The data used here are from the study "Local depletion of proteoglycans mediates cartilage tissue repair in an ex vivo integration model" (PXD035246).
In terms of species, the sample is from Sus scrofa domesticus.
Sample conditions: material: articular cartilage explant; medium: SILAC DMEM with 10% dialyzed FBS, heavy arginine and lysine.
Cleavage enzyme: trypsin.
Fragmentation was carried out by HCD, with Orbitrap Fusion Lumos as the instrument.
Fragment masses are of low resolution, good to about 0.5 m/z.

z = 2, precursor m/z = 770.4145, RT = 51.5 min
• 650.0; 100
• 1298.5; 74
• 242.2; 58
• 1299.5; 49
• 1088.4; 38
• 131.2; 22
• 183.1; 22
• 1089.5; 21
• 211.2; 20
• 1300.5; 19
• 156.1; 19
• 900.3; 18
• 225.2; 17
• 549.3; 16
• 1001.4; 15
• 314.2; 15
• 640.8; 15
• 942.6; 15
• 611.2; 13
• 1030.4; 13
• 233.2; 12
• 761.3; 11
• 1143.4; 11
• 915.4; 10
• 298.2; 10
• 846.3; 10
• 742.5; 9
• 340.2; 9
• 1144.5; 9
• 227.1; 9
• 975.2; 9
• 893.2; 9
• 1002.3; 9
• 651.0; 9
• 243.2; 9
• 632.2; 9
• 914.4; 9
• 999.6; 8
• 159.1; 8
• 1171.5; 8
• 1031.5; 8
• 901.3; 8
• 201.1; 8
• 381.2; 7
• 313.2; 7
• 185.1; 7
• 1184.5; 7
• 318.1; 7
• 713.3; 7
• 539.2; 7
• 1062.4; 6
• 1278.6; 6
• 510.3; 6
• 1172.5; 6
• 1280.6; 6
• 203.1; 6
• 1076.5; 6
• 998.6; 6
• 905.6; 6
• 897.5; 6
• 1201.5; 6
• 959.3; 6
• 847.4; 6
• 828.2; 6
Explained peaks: 156.1 -> y1 | 242.2 -> b2 | 340.2 -> y3 | 510.3 -> y5 | 539.2 -> b5 | 611.2 -> y6 | 640.8 -> y13-18^2 | 650.0 -> y13^2 | 742.5 -> y7 | 761.3 -> parent-18^2 | 900.3 -> y9 | 901.3 -> y9 isotope | 1001.4 -> y10 | 1002.3 -> y10 isotope | 1030.4 -> b10 | 1031.5 -> b10 isotope | 1088.4 -> y11 | 1089.5 -> y11 isotope | 1201.5 -> y12 | 1280.6 -> y13-18 | 1298.5 -> y13 | 1299.5 -> y13 isotope
Leading candidate: IQPLSTGTMTGLAIH (prob. 0.99)
Modified residues: none | Theoretical neutral mass: 1538.8127 Da | Backbone bonds with an ion: 10 of 14 | Protein match: Matrilin-1 (MATN1, A0A4X1SK61) | Location: 111-125 | Observed mass: 1538.814 Da | Residues whose order the peaks leave open: I1-Q2, G7-T8, G11-L12, A13-I14